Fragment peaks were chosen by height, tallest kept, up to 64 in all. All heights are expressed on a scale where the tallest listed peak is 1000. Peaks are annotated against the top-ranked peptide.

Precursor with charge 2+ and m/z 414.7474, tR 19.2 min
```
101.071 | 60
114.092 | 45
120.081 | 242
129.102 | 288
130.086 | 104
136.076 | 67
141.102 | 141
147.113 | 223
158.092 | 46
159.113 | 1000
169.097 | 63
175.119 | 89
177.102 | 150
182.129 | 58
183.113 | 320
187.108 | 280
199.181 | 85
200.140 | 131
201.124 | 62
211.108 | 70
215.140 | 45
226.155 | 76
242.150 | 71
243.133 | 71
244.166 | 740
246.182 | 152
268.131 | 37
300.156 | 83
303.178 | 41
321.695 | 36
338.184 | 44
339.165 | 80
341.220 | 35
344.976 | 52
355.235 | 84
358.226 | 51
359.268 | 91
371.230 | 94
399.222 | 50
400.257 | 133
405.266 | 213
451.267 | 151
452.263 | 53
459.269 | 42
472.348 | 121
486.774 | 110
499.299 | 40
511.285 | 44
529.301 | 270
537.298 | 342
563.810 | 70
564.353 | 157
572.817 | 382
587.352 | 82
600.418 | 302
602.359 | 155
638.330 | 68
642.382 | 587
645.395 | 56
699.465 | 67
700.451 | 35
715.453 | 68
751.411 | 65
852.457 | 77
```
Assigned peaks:
* 147.11 = y1
* 244.17 = y2
* 400.26 = y4
* 529.30 = y5
* 642.38 = y6
* 321.70 = y6²⁺
* 371.23 = y7²⁺
* 187.11 = b2
* 129.10 = y1-H2O
* 130.09 = y1-NH3
* 226.16 = y2-H2O
* 511.29 = y5-H2O
* 169.10 = b2-H2O
* 159.11 = a2
* 300.16 = int. LEG
* 399.22 = int. VLEG
Ranked matches: {"SVLEGVPK": "very high, 99%"}
PTMs: none
Calculated monoisotopic mass: 827.4753 Da
Share of listed intensity explained: 44%
Bond coverage: 6 of 7
Order taken from the database: G5-V6

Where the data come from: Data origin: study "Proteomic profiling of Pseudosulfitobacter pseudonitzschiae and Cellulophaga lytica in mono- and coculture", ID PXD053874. Species listed for the study: Cellulophaga lytica and Pseudosulfitobacter pseudonitzschiae. Conditions of this sample: material: cells from agar colonies; medium: RMAR agar (1.2% agar). Protein cleavage by trypsin. Data were collected with HCD fragmentation on Orbitrap Exploris 480.